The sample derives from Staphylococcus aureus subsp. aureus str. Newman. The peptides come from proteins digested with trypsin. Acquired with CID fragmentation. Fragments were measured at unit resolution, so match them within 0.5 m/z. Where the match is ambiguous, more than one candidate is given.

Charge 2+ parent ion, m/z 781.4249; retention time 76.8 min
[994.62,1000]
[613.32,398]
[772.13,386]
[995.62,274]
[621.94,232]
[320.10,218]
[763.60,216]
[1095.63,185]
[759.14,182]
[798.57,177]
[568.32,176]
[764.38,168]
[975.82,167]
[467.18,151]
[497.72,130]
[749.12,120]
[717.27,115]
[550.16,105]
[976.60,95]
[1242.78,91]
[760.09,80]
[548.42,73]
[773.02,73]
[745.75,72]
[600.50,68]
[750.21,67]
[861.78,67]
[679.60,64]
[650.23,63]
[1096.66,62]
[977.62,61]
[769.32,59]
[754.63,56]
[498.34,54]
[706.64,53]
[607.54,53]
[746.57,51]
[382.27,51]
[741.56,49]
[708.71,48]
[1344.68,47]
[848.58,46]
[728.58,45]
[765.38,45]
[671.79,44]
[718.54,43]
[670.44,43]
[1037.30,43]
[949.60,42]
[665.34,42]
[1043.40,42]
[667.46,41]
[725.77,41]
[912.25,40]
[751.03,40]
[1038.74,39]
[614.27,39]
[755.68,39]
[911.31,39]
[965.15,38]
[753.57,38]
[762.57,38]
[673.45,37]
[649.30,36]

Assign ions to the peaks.
mz,ion
613.32,y(6)
741.56,y(7) +K
798.57,y(8) +G
994.62,y(10) +PV
497.72,y(10)++
1095.63,y(11) +T
548.42,y(11)++
1242.78,y(12) +F
621.94,y(12)++
320.10,b(2) +[+57.0215]-FD
467.18,b(3) +F
568.32,b(4) +T
665.34,b(5) +P
764.38,b(6) +V
949.60,b(8) +GK
1344.68,b(12)
498.34,y(5)-H2O
550.16,b(4)-H2O
772.13,precursor-H2O++
614.27,y(6) isotope
765.38,b(6) isotope
995.62,y(10) isotope
1096.66,y(11) isotope

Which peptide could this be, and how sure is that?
{"[+57.0215]-FDFTPVGKPANIAK": "fairly confident, 90%"}

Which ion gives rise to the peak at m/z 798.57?
The signal at m/z 798.57 is annotated y(8): the last 8 residues (GKPANIAK), charge 1+.

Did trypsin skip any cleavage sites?
Zero.